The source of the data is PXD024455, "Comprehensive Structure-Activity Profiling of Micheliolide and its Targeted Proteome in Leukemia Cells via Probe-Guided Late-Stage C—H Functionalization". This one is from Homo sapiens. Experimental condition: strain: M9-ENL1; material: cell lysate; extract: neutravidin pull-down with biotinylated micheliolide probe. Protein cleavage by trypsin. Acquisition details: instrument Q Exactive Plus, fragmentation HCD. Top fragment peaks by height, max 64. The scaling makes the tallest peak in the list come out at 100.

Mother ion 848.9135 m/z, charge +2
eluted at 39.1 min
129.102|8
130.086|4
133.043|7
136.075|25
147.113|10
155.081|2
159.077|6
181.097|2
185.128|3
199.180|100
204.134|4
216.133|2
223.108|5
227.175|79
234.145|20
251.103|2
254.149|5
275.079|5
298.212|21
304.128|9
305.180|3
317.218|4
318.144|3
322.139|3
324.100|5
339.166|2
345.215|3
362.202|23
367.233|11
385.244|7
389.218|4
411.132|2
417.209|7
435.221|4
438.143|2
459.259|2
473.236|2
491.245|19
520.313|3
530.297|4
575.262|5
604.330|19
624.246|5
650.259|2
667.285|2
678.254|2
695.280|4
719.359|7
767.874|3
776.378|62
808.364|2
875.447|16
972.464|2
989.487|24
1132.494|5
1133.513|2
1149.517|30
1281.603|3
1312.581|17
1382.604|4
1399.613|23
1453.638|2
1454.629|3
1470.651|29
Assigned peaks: 129.10 y1-H2O, 130.09 y1-NH3, 133.04 C(cam) immonium, 136.08 Y immonium, 147.11 y1, 159.08 int(AS), 185.13 int(IA), 199.18 a2, 216.13 y2-H2O, 223.11 int(SY-CO), 227.18 b2, 234.15 y2, 251.10 int(SY), 275.08 int(C(+57.02)N), 298.21 b3, 304.13 int(ASY-H2O), 305.18 y3, 322.14 int(ASY), 324.10 int(YC(+57.02)), 362.20 y4, 367.23 b4-H2O, 385.24 b4, 411.13 int(SYC(+57.02)), 435.22 int(IASY), 438.14 int(YC(+57.02)N), 473.24 y5-H2O, 491.25 y5, 530.30 b5-H2O, 575.26 y11^2, 604.33 y6, 719.36 y7, 776.38 y8, 875.45 y9, 972.46 y10-NH3, 989.49 y10, 1132.49 y11-NH3, 1149.52 y11, 1312.58 y12, 1399.61 y13, 1470.65 y14
Rank 1: LIASYC(+57.02)NVGDIEGASK (0.99)
Mods: carbamidomethylation on C6; Bonds covered: 14 of 15; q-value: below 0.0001; Protein: Leucine-rich PPR motif-containing protein, mitochondrial (LRPPRC, P42704); Position in protein: 203-218; Protein's organism: Homo sapiens